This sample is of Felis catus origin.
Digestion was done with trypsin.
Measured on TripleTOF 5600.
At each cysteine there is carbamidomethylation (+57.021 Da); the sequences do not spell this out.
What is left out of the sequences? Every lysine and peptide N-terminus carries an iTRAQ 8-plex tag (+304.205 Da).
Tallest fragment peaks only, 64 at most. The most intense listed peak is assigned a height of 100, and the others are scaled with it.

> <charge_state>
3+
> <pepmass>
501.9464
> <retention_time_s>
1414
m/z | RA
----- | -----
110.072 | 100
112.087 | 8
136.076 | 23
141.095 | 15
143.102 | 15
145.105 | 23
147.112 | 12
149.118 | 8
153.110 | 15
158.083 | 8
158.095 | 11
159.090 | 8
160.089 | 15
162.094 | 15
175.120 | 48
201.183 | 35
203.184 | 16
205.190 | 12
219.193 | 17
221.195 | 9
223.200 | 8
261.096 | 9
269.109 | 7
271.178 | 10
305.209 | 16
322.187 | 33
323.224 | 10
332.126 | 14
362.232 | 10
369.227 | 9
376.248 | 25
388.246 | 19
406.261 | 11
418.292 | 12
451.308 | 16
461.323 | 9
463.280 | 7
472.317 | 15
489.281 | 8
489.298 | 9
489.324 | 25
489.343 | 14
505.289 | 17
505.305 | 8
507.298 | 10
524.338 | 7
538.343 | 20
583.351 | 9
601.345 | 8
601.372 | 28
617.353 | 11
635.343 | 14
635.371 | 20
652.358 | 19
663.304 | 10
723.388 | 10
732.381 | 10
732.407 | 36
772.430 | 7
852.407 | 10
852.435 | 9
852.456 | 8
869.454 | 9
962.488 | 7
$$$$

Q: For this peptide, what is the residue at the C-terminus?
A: R (arginine).

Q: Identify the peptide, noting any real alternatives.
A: TTQHMEALLR
Probability: 99%

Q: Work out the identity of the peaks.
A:
110.072 immonium H
112.087 immonium R-NH3
158.095 y1-NH3
175.120 y1
271.178 y2-NH3
332.126 int(MEA)
406.261 b1
472.317 y4
489.298 b2-H2O
507.298 b2
583.351 y5-H2O
601.372 y5
617.353 b3-H2O
635.371 b3
732.407 y6
772.430 b4
852.435 y7-NH3
869.454 y7

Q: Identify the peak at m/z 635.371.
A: You are looking at b3 at m/z 635.371, which corresponds to the first 3 residues (TTQ), charge 1+.